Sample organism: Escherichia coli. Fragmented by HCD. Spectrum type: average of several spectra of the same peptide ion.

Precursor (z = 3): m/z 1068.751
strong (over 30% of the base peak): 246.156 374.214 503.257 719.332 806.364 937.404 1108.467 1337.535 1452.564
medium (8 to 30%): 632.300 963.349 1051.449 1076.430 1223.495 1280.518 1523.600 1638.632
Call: NASNDGSEGMLGAGTGM(ox)DAN(deam)GGN(deam)GNMSSEEQAR, 0.95
Mods: oxidation on M17, deamidation on N20 and deamidation on N23
From protein: Peptidoglycan-associated lipoprotein (pal, P0A912)
Residues whose order the peaks leave open: N1-M10, G12-M17, A32-R33
Annotated peaks: 246.16 y(2)+, 374.21 y(3)+, 503.26 y(4)+, 632.30 y(5)+, 719.33 y(6)+, 806.36 y(7)+, 937.40 y(8)+, 1051.45 y(9)+, 1108.47 y(10)+, 1223.50 y(11)+, 1280.52 y(12)+, 1337.54 y(13)+, 1452.56 y(14)+, 1523.60 y(15)+, 1638.63 y(16)+, 963.35 b(10)+, 1076.43 b(11)+